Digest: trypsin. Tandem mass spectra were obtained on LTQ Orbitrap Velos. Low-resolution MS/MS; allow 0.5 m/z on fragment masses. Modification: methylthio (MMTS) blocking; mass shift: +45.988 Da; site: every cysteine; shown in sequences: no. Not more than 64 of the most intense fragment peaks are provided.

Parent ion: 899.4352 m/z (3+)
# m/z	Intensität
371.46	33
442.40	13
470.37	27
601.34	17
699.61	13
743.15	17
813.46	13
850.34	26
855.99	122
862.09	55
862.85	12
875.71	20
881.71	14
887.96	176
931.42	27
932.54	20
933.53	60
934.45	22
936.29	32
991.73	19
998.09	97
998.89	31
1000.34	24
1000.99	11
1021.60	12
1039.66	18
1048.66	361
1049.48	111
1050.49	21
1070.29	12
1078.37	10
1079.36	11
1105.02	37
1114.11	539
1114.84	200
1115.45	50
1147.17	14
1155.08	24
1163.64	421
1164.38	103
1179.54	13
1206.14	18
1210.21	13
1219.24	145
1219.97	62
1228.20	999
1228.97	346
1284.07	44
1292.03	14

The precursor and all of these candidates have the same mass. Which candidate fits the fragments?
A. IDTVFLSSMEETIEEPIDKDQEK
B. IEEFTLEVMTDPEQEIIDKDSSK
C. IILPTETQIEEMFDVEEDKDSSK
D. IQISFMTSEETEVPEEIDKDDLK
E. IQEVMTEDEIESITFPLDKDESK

IQEVMTEDEIESITFPLDKDESK, candidate E.

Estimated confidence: very strong, 99%
Marked peaks:
931.42	y8
933.53	y16++
998.09	y17++
1048.66	y18++
1114.11	y19++
1163.64	y20++
1228.20	y21++
862.09	y22+++
371.46	b3
470.37	b4
1105.02	y19-H2O++
1219.24	y21-H2O++
855.99	y22-H2O+++
932.54	y8 isotope